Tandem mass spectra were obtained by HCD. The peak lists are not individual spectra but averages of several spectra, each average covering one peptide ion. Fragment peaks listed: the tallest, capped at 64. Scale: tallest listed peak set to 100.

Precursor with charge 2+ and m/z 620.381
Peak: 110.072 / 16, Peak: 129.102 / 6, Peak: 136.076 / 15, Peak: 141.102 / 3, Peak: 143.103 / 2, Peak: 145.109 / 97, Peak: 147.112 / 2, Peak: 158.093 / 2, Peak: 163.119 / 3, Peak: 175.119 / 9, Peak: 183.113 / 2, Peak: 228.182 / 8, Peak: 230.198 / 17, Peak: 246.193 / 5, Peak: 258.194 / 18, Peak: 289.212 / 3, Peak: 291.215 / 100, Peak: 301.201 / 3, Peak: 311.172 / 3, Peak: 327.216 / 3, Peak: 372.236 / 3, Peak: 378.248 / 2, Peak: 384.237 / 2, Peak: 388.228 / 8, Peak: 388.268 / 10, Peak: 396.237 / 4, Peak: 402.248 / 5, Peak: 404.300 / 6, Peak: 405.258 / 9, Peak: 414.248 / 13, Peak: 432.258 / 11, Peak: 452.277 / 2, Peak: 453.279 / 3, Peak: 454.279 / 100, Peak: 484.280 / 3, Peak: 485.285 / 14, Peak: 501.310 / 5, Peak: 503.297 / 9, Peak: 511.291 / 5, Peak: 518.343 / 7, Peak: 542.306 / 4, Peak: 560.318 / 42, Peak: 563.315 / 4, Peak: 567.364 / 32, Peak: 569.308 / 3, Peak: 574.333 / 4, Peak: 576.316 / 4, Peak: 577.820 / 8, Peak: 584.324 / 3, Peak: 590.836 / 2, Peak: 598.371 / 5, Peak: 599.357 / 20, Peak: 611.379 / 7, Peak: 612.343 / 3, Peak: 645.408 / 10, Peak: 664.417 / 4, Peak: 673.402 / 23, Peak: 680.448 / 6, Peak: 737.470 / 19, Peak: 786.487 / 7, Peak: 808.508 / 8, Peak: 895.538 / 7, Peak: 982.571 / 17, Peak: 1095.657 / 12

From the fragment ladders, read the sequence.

The uncharged mass of the precursor at m/z 620.381 (2+) is 1238.747 Da.

Reading the y ions from the C-terminus, with water plus a proton (19.018) as the start:
y1 291.215: +272.197 = K(+144.10)
y2 454.279: +163.064 = Y
y3 567.364: +113.085 = L/I
y4 680.448: +113.084 = L/I
y5 737.470: +57.022 = G
y6 808.508: +71.038 = A
y7 895.538: +87.030 = S
y8 982.571: +87.033 = S
The whole peptide (MH+) lies 257.18 above the last y ion, matching L/I with the terminal +144.10

b series, N-terminal residue first, counted from a proton (1.007):
b1 258.194: +257.187 = L/I with the terminal +144.10
b3 432.258: +174.064 = a gap that fits A + C, or S + S (order open)
b4 503.297: +71.039 = A
b5 560.318: +57.021 = G
b6 673.402: +113.084 = L/I
b7 786.487: +113.085 = L/I
Beyond the last b ion, up to the whole peptide (MH+, less water): 435.26 = a gap that fits K(+144.10) + Y (order open)

Record: peptide [iTRAQ4plex]-LSSAGLIYK[iTRAQ4plex], matched; mass 1238.748 Da, calculated. The ladders do not distinguish L from I.

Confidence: 0.99
Annotated peaks: y1 +K[iTRAQ4plex] = 291.22 | y2 +Y = 454.28 | y3 +I = 567.36 | y4 +L = 680.45 | y5 +G = 737.47 | y6 +A = 808.51 | y7 +S = 895.54 | y8 +S = 982.57 | b1 +[iTRAQ4plex]-L = 258.19 | b3 +SS = 432.26 | b4 +A = 503.30 | b5 +G = 560.32 | b6 +L = 673.40 | b7 +I = 786.49 | b2-H2O = 327.22 | b3-H2O = 414.25 | b4-H2O = 485.29 | b5-H2O = 542.31 | a1 = 230.20 | a6 = 645.41 | precursor-H2O²⁺ = 611.38 | immonium Y = 136.08 | cleaved tag = 145.11